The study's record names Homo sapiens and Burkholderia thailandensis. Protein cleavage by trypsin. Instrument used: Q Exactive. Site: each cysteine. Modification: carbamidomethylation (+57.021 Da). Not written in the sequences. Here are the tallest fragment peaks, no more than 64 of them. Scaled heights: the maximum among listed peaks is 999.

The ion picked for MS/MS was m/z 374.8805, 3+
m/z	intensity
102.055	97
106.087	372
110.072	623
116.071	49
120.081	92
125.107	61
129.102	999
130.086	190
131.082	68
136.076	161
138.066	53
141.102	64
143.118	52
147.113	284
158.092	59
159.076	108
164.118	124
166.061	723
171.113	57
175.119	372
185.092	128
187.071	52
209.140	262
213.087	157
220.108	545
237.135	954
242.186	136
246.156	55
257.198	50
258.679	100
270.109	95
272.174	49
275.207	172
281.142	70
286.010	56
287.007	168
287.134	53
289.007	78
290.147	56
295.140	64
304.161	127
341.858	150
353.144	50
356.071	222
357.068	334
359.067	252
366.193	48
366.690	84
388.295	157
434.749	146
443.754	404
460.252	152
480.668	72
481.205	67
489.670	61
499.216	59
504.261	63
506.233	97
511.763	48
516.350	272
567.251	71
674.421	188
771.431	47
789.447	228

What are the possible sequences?
VHPDGTGALKK 99%

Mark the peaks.
147.113 -> y1, 275.207 -> y2, 388.295 -> y3, 516.350 -> y5, 258.679 -> y5++, 674.421 -> y7, 789.447 -> y8, 443.754 -> y9++, 341.858 -> y10+++, 237.135 -> b2, 506.233 -> b5, 129.102 -> y1-H2O, 130.086 -> y1-NH3, 257.198 -> y2-H2O, 771.431 -> y8-H2O, 434.749 -> y9-H2O++, 295.140 -> b6-H2O++, 209.140 -> a2, 270.109 -> PDG internal, 287.134 -> GTGA internal, 499.216 -> PDGTGA internal, 110.072 -> immonium H